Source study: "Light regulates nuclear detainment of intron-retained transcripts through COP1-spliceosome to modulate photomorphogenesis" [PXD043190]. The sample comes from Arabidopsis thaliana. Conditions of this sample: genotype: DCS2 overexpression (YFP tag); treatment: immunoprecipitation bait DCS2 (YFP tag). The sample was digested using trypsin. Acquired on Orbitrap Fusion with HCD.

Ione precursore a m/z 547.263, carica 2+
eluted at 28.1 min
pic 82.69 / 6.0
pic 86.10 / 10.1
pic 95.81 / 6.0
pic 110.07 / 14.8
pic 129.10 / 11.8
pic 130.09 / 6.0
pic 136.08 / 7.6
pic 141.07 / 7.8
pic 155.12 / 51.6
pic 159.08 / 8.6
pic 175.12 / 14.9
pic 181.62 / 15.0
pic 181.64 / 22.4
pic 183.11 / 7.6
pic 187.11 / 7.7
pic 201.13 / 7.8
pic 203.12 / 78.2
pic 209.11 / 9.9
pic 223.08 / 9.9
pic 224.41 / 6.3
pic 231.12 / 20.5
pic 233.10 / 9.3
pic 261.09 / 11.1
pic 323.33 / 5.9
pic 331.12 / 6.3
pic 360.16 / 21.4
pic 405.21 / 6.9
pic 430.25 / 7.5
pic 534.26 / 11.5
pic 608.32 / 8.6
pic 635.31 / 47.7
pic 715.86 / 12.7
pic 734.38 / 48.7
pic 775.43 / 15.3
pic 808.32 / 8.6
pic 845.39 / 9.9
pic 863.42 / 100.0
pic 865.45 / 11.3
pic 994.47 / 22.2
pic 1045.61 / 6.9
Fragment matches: y(1) 175.12, y(3) 405.21, y(4) 534.26, y(5) 635.31, y(6) 734.38, y(7) 863.42, y(8) 994.47, b(2) 231.12, b(3) 360.16, y(7)-H2O 845.39, a(2) 203.12, int(VT-H2O) 183.11, int(VT) 201.13, int(ME-CO) 233.10, int(ME) 261.09
Best match: VMEVTETER 99%
Modified residues: none; Calculated monoisotopic mass: 1092.5121 Da; Explained intensity: 59%; Bond coverage: 7 of 8; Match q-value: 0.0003